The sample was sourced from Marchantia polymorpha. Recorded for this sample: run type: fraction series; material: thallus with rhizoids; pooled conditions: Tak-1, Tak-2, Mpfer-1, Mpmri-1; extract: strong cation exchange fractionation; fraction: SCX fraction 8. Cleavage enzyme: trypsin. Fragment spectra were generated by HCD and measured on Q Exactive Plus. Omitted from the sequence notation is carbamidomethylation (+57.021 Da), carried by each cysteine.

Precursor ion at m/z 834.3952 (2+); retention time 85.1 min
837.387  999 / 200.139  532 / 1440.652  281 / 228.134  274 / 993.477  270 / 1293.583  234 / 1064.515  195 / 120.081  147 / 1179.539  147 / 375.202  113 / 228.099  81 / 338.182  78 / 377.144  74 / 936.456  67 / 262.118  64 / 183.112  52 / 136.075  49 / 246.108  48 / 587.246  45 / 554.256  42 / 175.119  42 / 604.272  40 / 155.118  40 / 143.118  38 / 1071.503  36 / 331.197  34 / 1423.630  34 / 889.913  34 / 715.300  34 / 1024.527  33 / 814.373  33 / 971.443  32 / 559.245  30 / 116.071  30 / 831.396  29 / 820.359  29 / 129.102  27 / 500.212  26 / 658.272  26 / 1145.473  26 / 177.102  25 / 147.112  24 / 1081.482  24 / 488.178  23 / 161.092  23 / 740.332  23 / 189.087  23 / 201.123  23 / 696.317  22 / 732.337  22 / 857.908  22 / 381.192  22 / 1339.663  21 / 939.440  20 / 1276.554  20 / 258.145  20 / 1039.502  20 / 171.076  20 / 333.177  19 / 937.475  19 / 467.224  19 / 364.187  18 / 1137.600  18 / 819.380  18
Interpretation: NIFNDAGVPWSEYR (confidence 0.99)
PTMs: none; Calculated monoisotopic mass: 1666.7740 Da; Explained intensity: 80%; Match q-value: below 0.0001; Measured neutral mass: 1666.776 Da
Peak annotations:
y6	837.387
a2	200.139
y12	1440.652
b2	228.134
y8	993.477
y11	1293.583
y9	1064.515
Imm-F	120.081
y10	1179.539
b3	375.202
y2	338.182
internal-FND	377.144
y7	936.456
internal-FN	262.118
Imm-Y	136.075
b5-NH3	587.246
y4	554.256
y1	175.119
b5	604.272
y12-NH3	1423.630
b7-NH3	715.300
b8-NH3	814.373
b8	831.396
y6-NH3	820.359
internal-PWSE	500.212
y5	740.332
y11-NH3	1276.554
y3	467.224
y6-H2O	819.380